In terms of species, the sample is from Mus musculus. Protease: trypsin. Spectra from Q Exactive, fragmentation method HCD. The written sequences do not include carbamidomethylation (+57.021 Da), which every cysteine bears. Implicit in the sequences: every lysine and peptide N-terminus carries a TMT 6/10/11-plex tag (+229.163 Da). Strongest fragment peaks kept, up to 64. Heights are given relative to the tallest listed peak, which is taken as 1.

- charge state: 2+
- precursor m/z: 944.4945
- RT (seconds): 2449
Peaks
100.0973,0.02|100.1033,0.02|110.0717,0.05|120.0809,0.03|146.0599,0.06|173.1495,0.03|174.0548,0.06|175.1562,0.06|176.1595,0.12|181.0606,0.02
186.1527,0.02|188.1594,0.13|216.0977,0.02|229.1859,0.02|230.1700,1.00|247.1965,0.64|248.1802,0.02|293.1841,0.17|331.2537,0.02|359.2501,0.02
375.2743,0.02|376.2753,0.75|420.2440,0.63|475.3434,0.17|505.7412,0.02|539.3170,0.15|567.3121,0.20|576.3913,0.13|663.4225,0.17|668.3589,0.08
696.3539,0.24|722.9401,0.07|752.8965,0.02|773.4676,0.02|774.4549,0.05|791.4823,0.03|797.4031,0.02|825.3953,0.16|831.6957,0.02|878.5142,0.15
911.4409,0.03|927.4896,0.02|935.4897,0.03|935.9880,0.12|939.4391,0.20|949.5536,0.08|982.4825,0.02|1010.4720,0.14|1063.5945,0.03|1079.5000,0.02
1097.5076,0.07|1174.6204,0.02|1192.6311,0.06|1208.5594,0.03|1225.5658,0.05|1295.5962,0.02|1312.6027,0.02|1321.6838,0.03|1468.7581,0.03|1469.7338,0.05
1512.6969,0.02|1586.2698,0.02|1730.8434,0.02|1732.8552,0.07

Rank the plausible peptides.
W(+3.99)FEENASQSTVK
Assignment confidence: 90%
Competing matches: none in contention

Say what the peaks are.
* 230.1700 = whole tag
* 376.2753 = y1
* 420.2440 = b1
* 696.3539 = b3
* 939.4391 = b5
* 567.3121 = b2
* 663.4225 = y4
* 475.3434 = y2
* 825.3953 = b4
* 878.5142 = y6
* 539.3170 = a2
* 1010.4720 = b6
* 576.3913 = y3
* 935.9880 = precursor-NH3²⁺
* 949.5536 = y7
* 668.3589 = a3
* 1097.5076 = b7
* 1192.6311 = y9
* 1225.5658 = b8
* 774.4549 = y5-NH3
* 1468.7581 = y11
* 935.4897 = precursor-H2O²⁺
* 1063.5945 = y8
* 791.4823 = y5
* 120.0809 = immonium F
* 911.4409 = a5
* 1321.6838 = y10
* 982.4825 = a6
* 1174.6204 = y9-H2O
* 359.2501 = y1-NH3
* 216.0977 = internal-SQ
* 1079.5000 = b7-H2O
* 1312.6027 = b9
* 773.4676 = y5-H2O
* 797.4031 = a4